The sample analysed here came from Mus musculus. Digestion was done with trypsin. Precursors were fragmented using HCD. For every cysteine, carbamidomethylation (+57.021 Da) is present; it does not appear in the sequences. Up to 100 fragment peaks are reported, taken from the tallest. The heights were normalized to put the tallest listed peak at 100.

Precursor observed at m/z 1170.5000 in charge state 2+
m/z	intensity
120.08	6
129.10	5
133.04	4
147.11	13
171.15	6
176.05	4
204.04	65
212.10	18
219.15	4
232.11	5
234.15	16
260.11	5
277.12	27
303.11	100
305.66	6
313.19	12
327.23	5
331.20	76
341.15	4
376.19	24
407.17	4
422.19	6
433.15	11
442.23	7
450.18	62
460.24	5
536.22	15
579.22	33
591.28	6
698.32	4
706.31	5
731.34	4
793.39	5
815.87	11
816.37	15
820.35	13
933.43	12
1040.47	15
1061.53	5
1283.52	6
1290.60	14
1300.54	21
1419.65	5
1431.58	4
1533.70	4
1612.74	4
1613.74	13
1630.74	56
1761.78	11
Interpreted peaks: 120.08 (immonium F), 129.10 (y1-H2O), 133.04 (immonium C(cam)), 147.11 (y1), 176.05 (a1), 204.04 (b1), 212.10 (internal-PN), 234.15 (y2), 277.12 (internal-FE), 303.11 (b2), 313.19 (y3-H2O), 331.20 (y3), 341.15 (internal-PNE), 376.19 (internal-VFE), 422.19 (a3), 442.23 (y4-H2O), 450.18 (b3), 460.24 (y4), 579.22 (b4), 591.28 (y5), 706.31 (y6), 815.87 (y14 2+), 816.37 (y14 2+ 13C), 820.35 (y7), 933.43 (y8), 1061.53 (y9), 1290.60 (y11), 1419.65 (y12), 1612.74 (y14-H2O), 1630.74 (y14), 1761.78 (y15)
Possible identities:
1. [+43.0058]-CVFEMPNENDKLNDMEPSK	90%
PTMs: carbamylation on the N-terminus
Calculated mass: 2338.9868 Da
Mass error: -0.6 ppm
Explained intensity: 82%
Backbone bonds with an ion: 16 of 18
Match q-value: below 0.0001
Protein: Vesicle-associated membrane protein-associated protein A (Vapa, Q9WV55)
Neutral mass: 2338.985 Da
Order not shown by the fragments: P6-N7, N9-D10